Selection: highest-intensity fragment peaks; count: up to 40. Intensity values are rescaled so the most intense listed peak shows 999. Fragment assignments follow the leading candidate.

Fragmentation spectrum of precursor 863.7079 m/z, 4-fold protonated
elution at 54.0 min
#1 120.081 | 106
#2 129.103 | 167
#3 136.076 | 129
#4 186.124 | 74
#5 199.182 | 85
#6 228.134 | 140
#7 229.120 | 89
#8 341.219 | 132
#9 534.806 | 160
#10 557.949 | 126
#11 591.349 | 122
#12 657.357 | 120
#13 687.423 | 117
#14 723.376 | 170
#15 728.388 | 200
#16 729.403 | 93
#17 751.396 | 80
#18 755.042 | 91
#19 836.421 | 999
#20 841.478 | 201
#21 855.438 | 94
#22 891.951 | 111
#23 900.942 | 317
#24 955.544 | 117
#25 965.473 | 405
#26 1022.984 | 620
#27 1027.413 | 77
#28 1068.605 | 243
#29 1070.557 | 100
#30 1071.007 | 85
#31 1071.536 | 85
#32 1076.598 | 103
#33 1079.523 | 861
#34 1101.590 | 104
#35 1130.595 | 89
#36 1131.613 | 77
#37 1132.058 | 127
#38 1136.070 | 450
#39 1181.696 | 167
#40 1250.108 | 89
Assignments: b2 = 186.12, IN internal = 228.13, LD internal = 229.12, IIN internal = 341.22, b11^2 = 534.81, y15^3 = 557.95, b12^2 = 591.35, b7 = 657.36, y6 = 687.42, y13^2 = 723.38, b8 = 728.39, y15^2 = 836.42, b9 = 841.48, y16-18^2 = 891.95, y16^2 = 900.94, y17^2 = 965.47, y18^2 = 1022.98, b11 = 1068.61, y19-17^2 = 1071.01, y19^2 = 1079.52, y10 = 1101.59, y20^2 = 1136.07, b12 = 1181.70
Likeliest peptide: GKDATLAAIINIILDEEPETQDDIADRLGVSR [90%]
Molecular formula: C147H247N41O54 | Theoretical neutral mass: 3450.7842 Da | Error: +5.3 ppm | Matched intensity: 78% | Bonds covered: 14 of 31 | Protein: Phosphate transport system regulatory protein-related (MMP1199, Q6LXZ4) | Taxon: Methanococcus maripaludis | Observed mass: 3450.802 Da

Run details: The study covers Nitratidesulfovibrio vulgaris str. Hildenborough and Methanococcus maripaludis S2. Experimental condition: treatment: monoculture; material: whole cells; medium: CCMA medium, anaerobic, 37 °C; time: stationary phase. Peptides were produced with trypsin as the protease. Recorded with HCD fragmentation (instrument: Orbitrap Exploris 480).